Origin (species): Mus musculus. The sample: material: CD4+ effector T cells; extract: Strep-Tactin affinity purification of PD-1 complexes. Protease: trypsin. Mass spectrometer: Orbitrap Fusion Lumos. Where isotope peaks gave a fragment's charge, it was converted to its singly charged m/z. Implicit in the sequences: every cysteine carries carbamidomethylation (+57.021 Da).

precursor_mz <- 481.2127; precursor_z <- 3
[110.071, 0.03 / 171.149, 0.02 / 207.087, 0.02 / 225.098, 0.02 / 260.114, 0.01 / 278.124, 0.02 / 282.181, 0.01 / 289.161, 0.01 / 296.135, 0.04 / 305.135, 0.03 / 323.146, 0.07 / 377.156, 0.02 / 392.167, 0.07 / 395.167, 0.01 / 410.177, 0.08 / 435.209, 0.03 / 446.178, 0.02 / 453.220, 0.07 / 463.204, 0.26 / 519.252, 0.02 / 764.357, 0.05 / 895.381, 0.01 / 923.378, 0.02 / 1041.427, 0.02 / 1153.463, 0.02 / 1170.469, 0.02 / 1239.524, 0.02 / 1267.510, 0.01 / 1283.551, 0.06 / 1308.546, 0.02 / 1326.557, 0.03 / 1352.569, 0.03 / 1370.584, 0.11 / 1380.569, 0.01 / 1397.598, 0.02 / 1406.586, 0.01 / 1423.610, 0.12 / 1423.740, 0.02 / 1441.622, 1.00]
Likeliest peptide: ASLEGNLAETENR, carrying a calcium ion in place of two protons (+37.947 Da) at an undetermined site
Probability: 40%
Neutral mass: 1440.616 Da
What each peak is: 1441.622 = prec, 1370.584 = y12, 1283.551 = y11, 1352.569 = y12-H2O, 1170.469 = y10, 1153.463 = b11, 923.378 = b9, 519.252 = y4, 1267.510 = b12, 289.161 = y2, 895.381 = a9